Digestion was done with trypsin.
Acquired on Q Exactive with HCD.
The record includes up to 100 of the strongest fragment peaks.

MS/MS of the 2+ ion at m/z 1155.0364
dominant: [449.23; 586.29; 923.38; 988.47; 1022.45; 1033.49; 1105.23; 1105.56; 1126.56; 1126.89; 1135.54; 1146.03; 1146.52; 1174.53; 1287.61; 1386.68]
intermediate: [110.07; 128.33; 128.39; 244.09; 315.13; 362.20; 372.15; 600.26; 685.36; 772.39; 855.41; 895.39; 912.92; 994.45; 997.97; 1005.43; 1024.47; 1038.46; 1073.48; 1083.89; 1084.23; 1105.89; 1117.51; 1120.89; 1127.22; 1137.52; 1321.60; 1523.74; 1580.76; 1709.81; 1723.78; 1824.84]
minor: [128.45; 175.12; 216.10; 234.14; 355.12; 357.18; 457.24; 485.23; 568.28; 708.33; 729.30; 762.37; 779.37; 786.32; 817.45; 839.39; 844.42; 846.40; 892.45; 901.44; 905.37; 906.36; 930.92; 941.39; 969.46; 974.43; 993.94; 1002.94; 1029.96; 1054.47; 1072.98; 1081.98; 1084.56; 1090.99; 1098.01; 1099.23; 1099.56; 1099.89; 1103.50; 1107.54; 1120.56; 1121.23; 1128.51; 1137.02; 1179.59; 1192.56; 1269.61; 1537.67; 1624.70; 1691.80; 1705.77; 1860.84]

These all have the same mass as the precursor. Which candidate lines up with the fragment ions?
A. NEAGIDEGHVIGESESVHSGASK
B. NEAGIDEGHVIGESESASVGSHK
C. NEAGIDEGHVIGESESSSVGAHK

A; NEAGIDEGHVIGESESVHSGASK.

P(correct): 99%
Peak assignments: 234.14 [y2]; 362.20 [y4]; 449.23 [y5]; 586.29 [y6]; 685.36 [y7]; 772.39 [y8]; 901.44 [y9]; 988.47 [y10]; 1117.51 [y11]; 1174.53 [y12]; 1287.61 [y13]; 1386.68 [y14]; 1523.74 [y15]; 762.37 [y15++]; 1580.76 [y16]; 1709.81 [y17]; 855.41 [y17++]; 1824.84 [y18]; 912.92 [y18++]; 969.46 [y19++]; 997.97 [y20++]; 1033.49 [y21++]; 1098.01 [y22++]; 244.09 [b2]; 315.13 [b3]; 372.15 [b4]; 485.23 [b5]; 600.26 [b6]; 729.30 [b7]; 786.32 [b8]; 923.38 [b9]; 1022.45 [b10]; 1135.54 [b11]; 1192.56 [b12]; 1321.60 [b13]; 1537.67 [b15]; 1624.70 [b16]; 1723.78 [b17]; 1860.84 [b18]; 930.92 [b18++]; 974.43 [b19++]; 1002.94 [b20++]; 1038.46 [b21++]; 1081.98 [b22++]; 1269.61 [y13-H2O]; 1691.80 [y17-H2O]; 846.40 [y17-H2O++]; 355.12 [b4-NH3]; 905.37 [b9-H2O]; 906.36 [b9-NH3]; 1005.43 [b10-NH3]; 1705.77 [b17-H2O]; 993.94 [b20-H2O++]; 1072.98 [b22-H2O++]; 1073.48 [b22-NH3++]; 216.10 [a2]; 457.24 [a5]; 895.39 [a9]; 994.45 [a10]; 1107.54 [a11]; 1146.03 [precursor-H2O++]; 1146.52 [precursor-NH3++]; 357.18 [int AGID]; 110.07 [immonium H]